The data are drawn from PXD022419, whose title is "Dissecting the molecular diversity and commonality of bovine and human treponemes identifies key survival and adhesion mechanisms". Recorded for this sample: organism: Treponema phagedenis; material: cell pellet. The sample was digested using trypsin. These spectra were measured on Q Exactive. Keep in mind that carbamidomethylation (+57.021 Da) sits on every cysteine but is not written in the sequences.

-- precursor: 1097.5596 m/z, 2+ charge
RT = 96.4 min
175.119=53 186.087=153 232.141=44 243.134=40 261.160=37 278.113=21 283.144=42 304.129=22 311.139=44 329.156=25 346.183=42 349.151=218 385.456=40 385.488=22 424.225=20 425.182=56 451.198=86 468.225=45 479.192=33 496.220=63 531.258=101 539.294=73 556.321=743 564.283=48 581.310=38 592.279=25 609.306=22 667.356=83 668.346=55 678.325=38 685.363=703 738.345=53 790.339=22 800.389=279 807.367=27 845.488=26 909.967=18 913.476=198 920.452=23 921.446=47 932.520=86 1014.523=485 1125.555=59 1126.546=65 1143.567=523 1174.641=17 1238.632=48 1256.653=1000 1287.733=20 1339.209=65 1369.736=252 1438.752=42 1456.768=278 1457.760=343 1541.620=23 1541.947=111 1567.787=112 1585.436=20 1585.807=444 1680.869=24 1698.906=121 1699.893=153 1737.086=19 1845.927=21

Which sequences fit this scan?
ANYFLESILETLDEPLNGR - 99%

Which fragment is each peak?
175.119 y(1) +R, 232.141 y(2) +G, 346.183 y(3) +N, 556.321 y(5) +PL, 685.363 y(6) +E, 800.389 y(7) +D, 913.476 y(8) +L, 1014.523 y(9) +T, 1143.567 y(10) +E, 1256.653 y(11) +L, 1369.736 y(12) +I, 1456.768 y(13) +S, 1585.807 y(14) +E, 1698.906 y(15) +L, 186.087 b(2) +AN, 349.151 b(3) +Y, 496.220 b(4) +F, 609.306 b(5) +L, 738.345 b(6) +E, 329.156 y(3)-NH3, 539.294 y(5)-NH3, 667.356 y(6)-H2O, 1125.555 y(10)-H2O, 1126.546 y(10)-NH3, 1238.632 y(11)-H2O, 1438.752 y(13)-H2O, 1567.787 y(14)-H2O, 1680.869 y(15)-H2O, 479.192 b(4)-NH3, 592.279 b(5)-NH3, 807.367 b(7)-H2O, 920.452 b(8)-H2O, 468.225 a(4), 581.310 a(5), 243.134 int LE, 261.160 int FL, 278.113 int NY, 283.144 int YF-CO, 311.139 int YF, 424.225 int YFL, 425.182 int NYF, 1457.760 y(13) isotope

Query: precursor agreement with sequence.
m/z calculated: 1097.5550. Resulting error: +4.2 ppm.

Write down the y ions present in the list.
y1, y2, y3, y5, y6, y7, y8, y9, y10, y11, y12, y13, y14 and y15.

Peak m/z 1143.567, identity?
Assignment for m/z 1143.567: y(10), i.e. the last 10 residues (ETLDEPLNGR), charge 1+.